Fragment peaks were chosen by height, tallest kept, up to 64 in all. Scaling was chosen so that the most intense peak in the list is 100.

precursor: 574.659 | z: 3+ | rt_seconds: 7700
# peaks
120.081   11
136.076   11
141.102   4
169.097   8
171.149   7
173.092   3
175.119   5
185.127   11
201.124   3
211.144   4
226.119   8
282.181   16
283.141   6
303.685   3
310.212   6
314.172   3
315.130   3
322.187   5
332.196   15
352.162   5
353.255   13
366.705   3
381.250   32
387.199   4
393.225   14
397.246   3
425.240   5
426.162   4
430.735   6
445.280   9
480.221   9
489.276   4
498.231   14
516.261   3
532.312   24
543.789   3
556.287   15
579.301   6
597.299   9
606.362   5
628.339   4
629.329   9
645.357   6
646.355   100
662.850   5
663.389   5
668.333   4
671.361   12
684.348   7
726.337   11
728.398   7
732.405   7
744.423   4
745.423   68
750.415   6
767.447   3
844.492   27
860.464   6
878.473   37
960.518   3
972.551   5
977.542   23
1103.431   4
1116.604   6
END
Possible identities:
* APLVPQGSQVVNSLFR[Label:13C(6)15N(4)]	firm
Modified residues: a heavy SILAC label on R16; Matched intensity: 76%; Cleavages seen: 13 of 15; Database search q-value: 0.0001; Source protein: Inositol-3-phosphate synthase (Inos, O97477); Residues: 472-487; Protein's organism: Drosophila melanogaster; Precursor neutral mass: 1720.955 Da; Order taken from the database: A1-P2, P5-Q6
Fragment matches:
mz,ion
185.13,y1
332.20,y2
445.28,y3
532.31,y4
646.36,y5
745.42,y6
844.49,y7
972.55,y8
1116.60,y10
671.36,y12^2
169.10,b2
282.18,b3
381.25,b4
606.36,b6
663.39,b7
750.42,b8
878.47,b9
977.54,b10
628.34,y5-18
629.33,y5-17
728.40,y6-17
662.85,y12-17^2
732.41,b8-18
860.46,b9-18
960.52,b10-17
141.10,a2
353.26,a4
201.12,internal SL
211.14,internal PL
226.12,internal PQ
283.14,internal PQG
310.21,internal PLV
498.23,internal PQGSQ
597.30,internal PQGSQV
120.08,Imm-F

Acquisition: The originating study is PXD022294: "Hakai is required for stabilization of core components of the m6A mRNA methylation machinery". Taxon: Drosophila melanogaster. The sample: strain: S2R+; material: cells; silac mix: Hakai knockdown (heavy) vs lacZ control knockdown (light), forward. Digested with trypsin. The peptide ions were fragmented by HCD; the mass spectrometer was Q Exactive Plus.